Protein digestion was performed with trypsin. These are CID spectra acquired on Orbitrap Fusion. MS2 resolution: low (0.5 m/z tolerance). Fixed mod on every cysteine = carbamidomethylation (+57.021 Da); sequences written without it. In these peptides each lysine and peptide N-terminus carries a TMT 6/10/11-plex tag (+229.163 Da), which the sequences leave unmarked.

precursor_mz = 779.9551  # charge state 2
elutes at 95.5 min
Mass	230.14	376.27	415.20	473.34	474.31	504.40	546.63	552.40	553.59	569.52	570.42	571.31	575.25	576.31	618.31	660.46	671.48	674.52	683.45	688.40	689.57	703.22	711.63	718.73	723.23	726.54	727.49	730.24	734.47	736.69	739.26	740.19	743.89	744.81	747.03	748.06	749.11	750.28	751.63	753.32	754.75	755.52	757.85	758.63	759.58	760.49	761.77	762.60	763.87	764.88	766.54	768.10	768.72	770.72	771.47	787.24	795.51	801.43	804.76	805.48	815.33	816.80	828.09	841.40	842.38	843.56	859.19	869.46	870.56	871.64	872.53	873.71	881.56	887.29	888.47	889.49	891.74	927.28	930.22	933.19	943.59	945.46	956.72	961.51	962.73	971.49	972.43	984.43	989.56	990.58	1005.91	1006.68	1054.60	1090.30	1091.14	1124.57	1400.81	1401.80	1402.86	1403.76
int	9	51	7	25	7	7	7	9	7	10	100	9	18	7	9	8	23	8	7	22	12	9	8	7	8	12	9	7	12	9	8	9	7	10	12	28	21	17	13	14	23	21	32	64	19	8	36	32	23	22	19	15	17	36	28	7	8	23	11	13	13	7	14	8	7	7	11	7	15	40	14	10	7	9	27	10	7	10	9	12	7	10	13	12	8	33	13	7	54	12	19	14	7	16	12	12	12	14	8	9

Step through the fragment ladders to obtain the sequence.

Precursor record: m/z 779.9551 | charge 2+ | neutral mass 1557.896 Da.

y series, C-terminal residue first, counted from water plus a proton (19.018):
y1 376.27: +357.25 = K(+229.16)
y2 473.34: +97.07 = P
y3 570.42: +97.08 = P
y4 671.48: +101.06 = T
y5 758.63: +87.15 = S
y6 871.64: +113.01 = L/I
Taking the last y ion from MH+ leaves 687.26 = a gap that may be K(+229.16) + T, after taking off the terminal +229.16 (this step gives no order)

From a start of one proton (1.007), the b ions read from the N-terminal end:
b2 415.20: +414.19 = a gap that may be A + N, or G + Q, after taking off the terminal +229.16 (this step gives no order)
b3 575.25: +160.05 = C(+57.02)
b4 688.40: +113.15 = L/I
b5 801.43: +113.03 = L/I
b6 888.47: +87.04 = S
b7 989.56: +101.09 = T
Final b -> MH+ less water: 551.33 = residues not identified by this step

Together the steps give [414.19]CLLSTPPK, with each open stretch written as its mass. Read L as L or I.

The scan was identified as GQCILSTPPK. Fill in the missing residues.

(+229.16)-GQ accounts for the 414.19 gap (calc. 414.243).
The whole peptide comes to 1557.895 Da, against 1557.896 measured.

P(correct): 0.99
Fragment assignments:
| m/z | ion |
|---|---|
| 376.27 | y1 |
| 415.20 | b2 |
| 473.34 | y2 |
| 474.31 | y2 iso1 |
| 552.40 | y3-H2O |
| 570.42 | y3 |
| 571.31 | y3 iso1 |
| 575.25 | b3 |
| 576.31 | b3 iso1 |
| 660.46 | a4 |
| 671.48 | y4 |
| 688.40 | b4 |
| 689.57 | b4 iso1 |
| 758.63 | y5 |
| 759.58 | y5 iso1 |
| 770.72 | parent-H2O^2 |
| 801.43 | b5 |
| 870.56 | b6-H2O |
| 871.64 | y6 |
| 872.53 | y6 iso1 |
| 888.47 | b6 |
| 889.49 | b6 iso1 |
| 971.49 | b7-H2O |
| 972.43 | b7-H2O iso1 |
| 989.56 | b7 |
| 990.58 | b7 iso1 |